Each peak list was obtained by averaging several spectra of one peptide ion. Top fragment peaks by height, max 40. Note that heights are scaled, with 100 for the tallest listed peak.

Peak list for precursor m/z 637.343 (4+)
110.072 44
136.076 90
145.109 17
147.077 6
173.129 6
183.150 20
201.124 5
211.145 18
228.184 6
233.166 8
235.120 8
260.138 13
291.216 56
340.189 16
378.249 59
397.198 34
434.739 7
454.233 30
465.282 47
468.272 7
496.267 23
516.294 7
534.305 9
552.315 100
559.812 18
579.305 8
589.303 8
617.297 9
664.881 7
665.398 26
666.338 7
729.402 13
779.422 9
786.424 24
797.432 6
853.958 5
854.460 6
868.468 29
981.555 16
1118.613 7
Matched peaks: 291.216 [y1 +K(itraq4)], 378.249 [y2 +S], 465.282 [y3 +S], 552.315 [y4 +S], 665.398 [y5 +I], 260.138 [b1 +(itraq4)-D], 397.198 [b2 +H], 496.267 [b3 +V], 797.432 [b6 +TSL], 868.468 [b7 +A], 434.739 [b7++], 981.555 [b8 +L], 1118.613 [b9 +H], 559.812 [b9++], 664.881 [b11++ +PL], 729.402 [b12++ +E], 786.424 [b13++ +N], 534.305 [y4-H2O], 579.305 [b4-H2O], 779.422 [b6-H2O], 468.272 [a3], 173.129 [internal VT-CO], 183.150 [internal PL-CO], 201.124 [internal VT], 211.145 [internal PL], 235.120 [internal HP], 340.189 [internal PLE], 454.233 [internal PLEN], 617.297 [internal PLENY], 110.072 [Imm-H], 136.076 [Imm-Y], 145.109 [cleaved tag]
Call: (itraq4)-DHVTSLALHPLENYFISSSK(itraq4), 99%
Mods: an iTRAQ 4-plex tag on the N-terminus and an iTRAQ 4-plex tag on K20
Matched intensity: 94%
Backbone bonds with an ion: 15 of 19

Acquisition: The sample analysed here came from Plasmodium falciparum. Fragmentation used: HCD.